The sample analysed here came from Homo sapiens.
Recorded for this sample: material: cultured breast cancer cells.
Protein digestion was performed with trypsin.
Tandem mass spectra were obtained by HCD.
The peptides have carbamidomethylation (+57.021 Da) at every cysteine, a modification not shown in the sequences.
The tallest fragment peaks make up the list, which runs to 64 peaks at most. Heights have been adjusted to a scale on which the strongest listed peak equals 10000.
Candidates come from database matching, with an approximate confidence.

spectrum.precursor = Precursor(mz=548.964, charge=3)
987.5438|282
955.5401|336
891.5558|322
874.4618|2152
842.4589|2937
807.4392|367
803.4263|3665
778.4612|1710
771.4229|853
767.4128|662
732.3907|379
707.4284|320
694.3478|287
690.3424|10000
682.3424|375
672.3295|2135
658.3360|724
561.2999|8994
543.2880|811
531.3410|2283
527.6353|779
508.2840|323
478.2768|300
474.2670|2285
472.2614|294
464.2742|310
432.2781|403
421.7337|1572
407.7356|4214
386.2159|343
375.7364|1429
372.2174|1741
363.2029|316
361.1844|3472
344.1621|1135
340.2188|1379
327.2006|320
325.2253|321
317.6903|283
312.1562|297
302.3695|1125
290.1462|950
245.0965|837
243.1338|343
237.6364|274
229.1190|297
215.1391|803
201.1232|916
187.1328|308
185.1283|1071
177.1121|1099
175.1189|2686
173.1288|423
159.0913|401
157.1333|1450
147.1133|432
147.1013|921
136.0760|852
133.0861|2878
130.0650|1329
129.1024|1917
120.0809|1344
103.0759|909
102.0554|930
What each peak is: 690.34 = y6 | 561.30 = y5 | 803.43 = y7 | 361.18 = y3 | 842.46 = b7 | 175.12 = y1 | 474.27 = y4 | 874.46 = y8 | 672.33 = y6-H2O | 778.46 = b7-CH4SO | 421.73 = b7++ | 157.13 = IA-CO internal | 344.16 = b3 | 185.13 = IA internal | 290.15 = y2 | 102.06 = imm. E | 201.12 = SL internal | 771.42 = b6 | 245.10 = b2 | 543.29 = parent-NH3+++ | 215.14 = IE-CO internal | 527.64 = parent-CH4SO+++ | 658.34 = b5 | 173.13 = SL-CO internal | 159.09 = imm. W | 386.22 = b6++ | 243.13 = IE internal | 955.54 = b8 | 325.23 = PVK internal | 707.43 = b6-CH4SO | 478.28 = b8++ | 472.26 = b4 | 987.54 = y9 | 237.64 = y4++
Best match: M[Oxidation]PVKWIAIESLADR
Confidence: 0.99
Not ruled out: -
Molecular formula: C74H121N19O21S